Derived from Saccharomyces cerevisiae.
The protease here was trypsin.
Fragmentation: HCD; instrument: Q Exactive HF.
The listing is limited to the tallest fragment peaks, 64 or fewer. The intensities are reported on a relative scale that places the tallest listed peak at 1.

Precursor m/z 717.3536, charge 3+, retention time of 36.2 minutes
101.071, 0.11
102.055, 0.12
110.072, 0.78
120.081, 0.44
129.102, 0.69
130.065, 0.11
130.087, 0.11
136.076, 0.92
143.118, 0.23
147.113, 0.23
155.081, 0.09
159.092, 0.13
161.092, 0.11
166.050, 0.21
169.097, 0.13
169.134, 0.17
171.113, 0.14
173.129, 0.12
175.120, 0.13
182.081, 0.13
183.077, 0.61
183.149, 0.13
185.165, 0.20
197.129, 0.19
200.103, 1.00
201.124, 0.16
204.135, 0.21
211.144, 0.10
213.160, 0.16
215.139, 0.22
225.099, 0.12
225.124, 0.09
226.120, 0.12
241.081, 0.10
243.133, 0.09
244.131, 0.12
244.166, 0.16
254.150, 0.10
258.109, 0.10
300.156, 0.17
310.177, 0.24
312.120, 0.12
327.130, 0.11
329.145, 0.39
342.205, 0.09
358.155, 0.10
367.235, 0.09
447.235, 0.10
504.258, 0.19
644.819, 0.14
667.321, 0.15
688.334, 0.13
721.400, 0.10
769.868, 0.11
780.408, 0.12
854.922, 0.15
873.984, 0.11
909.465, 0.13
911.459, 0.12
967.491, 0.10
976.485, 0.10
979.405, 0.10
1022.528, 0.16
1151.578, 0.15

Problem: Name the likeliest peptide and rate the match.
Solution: AQELGIYSHELELYGHYK [very high]

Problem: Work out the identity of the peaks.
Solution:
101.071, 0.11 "imm. Q"
102.055, 0.12 "imm. E"
110.072, 0.78 "imm. H"
120.081, 0.44 "n/a"
129.102, 0.69 "y1-H2O"
130.065, 0.11 "n/a"
130.087, 0.11 "y1-NH3"
136.076, 0.92 "imm. Y"
143.118, 0.23 "int. LG-CO"
147.113, 0.23 "y1"
155.081, 0.09 "n/a"
159.092, 0.13 "n/a"
161.092, 0.11 "n/a"
166.050, 0.21 "n/a"
169.097, 0.13 "n/a"
169.134, 0.17 "n/a"
171.113, 0.14 "int. LG"
173.129, 0.12 "n/a"
175.120, 0.13 "n/a"
182.081, 0.13 "n/a"
183.077, 0.61 "b2-NH3"
183.149, 0.13 "n/a"
185.165, 0.20 "n/a"
197.129, 0.19 "n/a"
200.103, 1.00 "b2"
201.124, 0.16 "n/a"
204.135, 0.21 "n/a"
211.144, 0.10 "n/a"
213.160, 0.16 "n/a"
215.139, 0.22 "int. EL-CO"
225.099, 0.12 "int. SH"
225.124, 0.09 "int. EL-H2O"
226.120, 0.12 "n/a"
241.081, 0.10 "n/a"
243.133, 0.09 "int. EL"
244.131, 0.12 "n/a"
244.166, 0.16 "n/a"
254.150, 0.10 "n/a"
258.109, 0.10 "int. QE"
300.156, 0.17 "int. ELG"
310.177, 0.24 "y2"
312.120, 0.12 "b3-NH3"
327.130, 0.11 "n/a"
329.145, 0.39 "b3"
342.205, 0.09 "n/a"
358.155, 0.10 "n/a"
367.235, 0.09 "n/a"
447.235, 0.10 "y3"
504.258, 0.19 "y4"
644.819, 0.14 "y10++"
667.321, 0.15 "y5"
688.334, 0.13 "y11++"
721.400, 0.10 "n/a"
769.868, 0.11 "y12++"
780.408, 0.12 "y6"
854.922, 0.15 "y14++"
873.984, 0.11 "n/a"
909.465, 0.13 "n/a"
911.459, 0.12 "y15++"
967.491, 0.10 "n/a"
976.485, 0.10 "n/a"
979.405, 0.10 "n/a"
1022.528, 0.16 "y8"
1151.578, 0.15 "y9"